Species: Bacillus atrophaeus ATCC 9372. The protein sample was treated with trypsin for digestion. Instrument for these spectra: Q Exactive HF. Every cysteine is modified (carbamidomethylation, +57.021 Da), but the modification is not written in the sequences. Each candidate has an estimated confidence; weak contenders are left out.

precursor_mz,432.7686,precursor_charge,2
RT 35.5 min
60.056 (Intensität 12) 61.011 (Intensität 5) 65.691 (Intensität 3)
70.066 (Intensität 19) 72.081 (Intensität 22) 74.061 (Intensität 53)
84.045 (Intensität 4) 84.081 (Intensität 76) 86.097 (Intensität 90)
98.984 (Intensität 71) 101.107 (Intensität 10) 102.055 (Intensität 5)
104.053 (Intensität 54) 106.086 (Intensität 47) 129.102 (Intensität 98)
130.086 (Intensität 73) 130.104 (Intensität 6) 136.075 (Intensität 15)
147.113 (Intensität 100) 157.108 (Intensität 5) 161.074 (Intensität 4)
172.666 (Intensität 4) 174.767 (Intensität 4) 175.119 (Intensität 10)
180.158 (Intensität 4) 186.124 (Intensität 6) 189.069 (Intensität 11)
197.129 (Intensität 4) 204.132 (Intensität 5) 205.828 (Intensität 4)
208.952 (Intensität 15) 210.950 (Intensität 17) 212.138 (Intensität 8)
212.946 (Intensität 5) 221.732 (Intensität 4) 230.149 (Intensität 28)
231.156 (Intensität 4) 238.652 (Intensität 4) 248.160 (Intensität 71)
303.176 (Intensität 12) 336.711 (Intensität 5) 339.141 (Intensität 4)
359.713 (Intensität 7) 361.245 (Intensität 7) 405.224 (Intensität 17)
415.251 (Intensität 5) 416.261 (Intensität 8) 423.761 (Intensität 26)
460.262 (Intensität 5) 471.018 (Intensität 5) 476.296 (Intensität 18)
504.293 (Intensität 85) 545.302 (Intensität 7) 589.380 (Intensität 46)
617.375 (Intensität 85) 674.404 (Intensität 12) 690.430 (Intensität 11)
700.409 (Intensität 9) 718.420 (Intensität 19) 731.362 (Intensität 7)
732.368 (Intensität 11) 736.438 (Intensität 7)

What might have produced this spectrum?
1. RFTVLTK (90%)

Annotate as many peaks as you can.
147.11	y1
248.16	y2
361.25	y3
405.22	b3
504.29	b4
617.38	b5
718.42	b6
359.71	b6++
129.10	y1-H2O
130.09	y1-NH3
230.15	y2-H2O
700.41	b6-H2O
476.30	a4
589.38	a5
690.43	a6
423.76	parent-H2O++
415.25	TVLT internal
72.08	imm. V
74.06	imm. T
84.08	imm. K-NH3
86.10	imm. L/I
101.11	imm. K
130.10	y1-H2O 13C
Probable co-eluting peptide: MGEELGAR, 2+, precursor 431.71. Ions: y1 175.12, b2 189.07, y3 303.18, y4 416.26, y5 545.30, y7 731.36